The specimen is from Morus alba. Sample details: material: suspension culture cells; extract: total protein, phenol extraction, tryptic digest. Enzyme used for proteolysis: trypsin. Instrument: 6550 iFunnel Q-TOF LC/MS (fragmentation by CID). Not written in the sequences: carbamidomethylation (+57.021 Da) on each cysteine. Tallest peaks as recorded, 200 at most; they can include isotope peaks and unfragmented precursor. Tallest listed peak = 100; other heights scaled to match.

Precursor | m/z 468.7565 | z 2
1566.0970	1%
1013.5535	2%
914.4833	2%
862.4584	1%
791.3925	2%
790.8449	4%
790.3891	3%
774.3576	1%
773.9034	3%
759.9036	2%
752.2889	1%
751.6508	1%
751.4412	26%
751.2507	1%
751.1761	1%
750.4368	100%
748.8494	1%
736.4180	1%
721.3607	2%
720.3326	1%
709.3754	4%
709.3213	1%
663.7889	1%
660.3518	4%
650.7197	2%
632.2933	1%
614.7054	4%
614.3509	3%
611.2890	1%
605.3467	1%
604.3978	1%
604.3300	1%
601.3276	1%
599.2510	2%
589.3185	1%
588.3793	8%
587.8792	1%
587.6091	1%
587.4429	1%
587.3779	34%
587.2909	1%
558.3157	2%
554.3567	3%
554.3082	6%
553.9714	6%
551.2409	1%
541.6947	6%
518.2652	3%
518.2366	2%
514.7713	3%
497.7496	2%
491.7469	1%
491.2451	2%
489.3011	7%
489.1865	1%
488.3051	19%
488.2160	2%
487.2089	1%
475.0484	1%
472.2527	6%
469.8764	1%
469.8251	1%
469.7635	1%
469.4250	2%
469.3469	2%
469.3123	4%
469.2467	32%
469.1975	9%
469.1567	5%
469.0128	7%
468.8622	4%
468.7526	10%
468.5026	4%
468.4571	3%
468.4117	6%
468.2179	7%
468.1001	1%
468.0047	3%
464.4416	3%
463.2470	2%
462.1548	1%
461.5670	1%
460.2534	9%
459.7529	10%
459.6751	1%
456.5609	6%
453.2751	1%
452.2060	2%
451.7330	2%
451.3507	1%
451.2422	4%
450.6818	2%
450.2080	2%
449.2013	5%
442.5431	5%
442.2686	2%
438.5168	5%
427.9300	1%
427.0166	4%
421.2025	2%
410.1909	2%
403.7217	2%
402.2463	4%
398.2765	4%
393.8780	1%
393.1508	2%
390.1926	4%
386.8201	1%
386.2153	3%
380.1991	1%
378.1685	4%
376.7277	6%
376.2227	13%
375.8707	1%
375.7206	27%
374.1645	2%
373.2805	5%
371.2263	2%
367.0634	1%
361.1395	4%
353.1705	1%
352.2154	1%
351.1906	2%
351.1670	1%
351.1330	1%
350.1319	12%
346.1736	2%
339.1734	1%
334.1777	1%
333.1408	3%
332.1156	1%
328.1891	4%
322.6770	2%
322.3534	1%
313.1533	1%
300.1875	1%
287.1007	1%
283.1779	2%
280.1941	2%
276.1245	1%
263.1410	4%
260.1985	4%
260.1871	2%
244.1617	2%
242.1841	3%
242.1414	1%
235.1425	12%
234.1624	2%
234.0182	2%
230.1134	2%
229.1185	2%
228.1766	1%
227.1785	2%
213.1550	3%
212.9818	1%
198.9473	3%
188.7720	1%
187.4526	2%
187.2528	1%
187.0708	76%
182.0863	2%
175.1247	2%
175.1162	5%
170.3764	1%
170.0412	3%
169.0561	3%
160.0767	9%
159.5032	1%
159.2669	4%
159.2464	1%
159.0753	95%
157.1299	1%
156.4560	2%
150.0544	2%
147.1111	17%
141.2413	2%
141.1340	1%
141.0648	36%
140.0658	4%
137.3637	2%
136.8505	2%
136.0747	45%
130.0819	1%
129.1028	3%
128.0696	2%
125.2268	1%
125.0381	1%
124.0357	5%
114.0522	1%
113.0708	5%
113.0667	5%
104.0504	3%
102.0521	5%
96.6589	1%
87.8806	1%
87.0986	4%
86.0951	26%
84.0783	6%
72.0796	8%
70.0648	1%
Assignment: GEYVDLIK
P(correct): 99%
Could also be: none
Mods: none; Calculated mass: 935.4964 Da; Explained intensity: 54%; Bond coverage: 6 of 7; Protein: Chaperonin CPN60-2 (L484_015157, W9SB24); Protein positions: 515-522
Labelled peaks: 750.4368 y6, 159.0753 a2, 187.0708 b2, 136.0747 imm(Y), 587.3779 y5, 375.7206 y6++, 751.4412 y6 13C, 86.0951 imm(L/I), 488.3051 y4, 147.1111 y1, 376.2227 y6++ 13C, 350.1319 b3, 459.7529 precursor-H2O++, 468.7526 precursor++, 460.2534 precursor-H2O++ 13C, 72.0796 imm(V), 376.7277 y6++ 13C2, 373.2805 y3, 449.2013 b4, 260.1985 y2, 87.0986 imm(L/I) 13C, 242.1841 y2-H2O, 129.1028 y1-H2O, 790.3891 b7, 450.2080 b4 13C, 491.2451 int. YVDL, 229.1185 int. DL, 791.3925 b7 13C, 351.1330 b3 13C, 862.4584 y7-NH3